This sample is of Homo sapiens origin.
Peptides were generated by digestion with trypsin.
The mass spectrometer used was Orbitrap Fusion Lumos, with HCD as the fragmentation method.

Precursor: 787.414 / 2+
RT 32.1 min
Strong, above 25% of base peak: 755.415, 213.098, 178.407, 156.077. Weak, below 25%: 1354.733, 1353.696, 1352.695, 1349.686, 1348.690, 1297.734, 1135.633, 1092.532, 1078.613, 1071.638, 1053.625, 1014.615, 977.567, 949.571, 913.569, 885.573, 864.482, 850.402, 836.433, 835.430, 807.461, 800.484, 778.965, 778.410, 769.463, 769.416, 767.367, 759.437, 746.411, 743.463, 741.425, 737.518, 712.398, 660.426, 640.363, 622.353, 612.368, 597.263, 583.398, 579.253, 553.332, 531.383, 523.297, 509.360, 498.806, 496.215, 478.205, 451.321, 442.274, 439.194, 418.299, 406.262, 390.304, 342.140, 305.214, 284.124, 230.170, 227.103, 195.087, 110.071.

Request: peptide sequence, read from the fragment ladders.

The precursor ion (m/z 787.414, charge 2+) has a neutral mass of 1572.813 Da.

Here is the y series, read from the C-terminus and starting from water plus a proton (19.018):
y1 156.077: +137.059 = H
y2 213.098: +57.021 = G
y3 342.140: +129.042 = E
y4 439.194: +97.054 = P
y5 496.215: +57.021 = G
y6 597.263: +101.048 = T
y8 767.367: +170.104 = perhaps A + V, or G + L/I (order unknown)
Difference between MH+ and the last y ion: 806.45 = a gap, not read here

For the b series, read from the N-terminus and start from a proton (1.007):
b1 418.299: +417.292 = L/I with the terminal +304.21
b2 531.383: +113.084 = L/I
b3 660.426: +129.043 = E
b4 807.461: +147.035 = M(+15.99)
b5 864.482: +57.021 = G
b6 977.567: +113.085 = L/I
b7 1078.613: +101.046 = T
b8 1135.633: +57.020 = G

The matched sequence, (+304.21)-ILEM(+15.99)GITGPEGH, has a theoretical mass of 1572.814 Da. These steps cannot tell L from I.

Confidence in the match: confident, 99%
Ion assignments: imm(H) = 110.071, y1 = 156.077, y2-H2O = 195.087, y2 = 213.098, int(PE) = 227.103, int(GPE) = 284.124, tag ion = 305.214, y3 = 342.140, a1 = 390.304, b1 = 418.299, y4 = 439.194, y5-H2O = 478.205, y5 = 496.215, b2 = 531.383, y6-H2O = 579.253, y6 = 597.263, b3 = 660.426, b4-CH4SO = 743.463, precursor-CH4SO++ = 755.415, y8 = 767.367, precursor-H2O++ = 778.410, b5-CH4SO = 800.484, b4 = 807.461, y9-CH4SO = 850.402, b5 = 864.482, b6-CH4SO = 913.569, a6 = 949.571, b6 = 977.567, b7-CH4SO = 1014.615, b8-CH4SO = 1071.638, b7 = 1078.613, y11-CH4SO = 1092.532, b8 = 1135.633, b10-CH4SO = 1297.734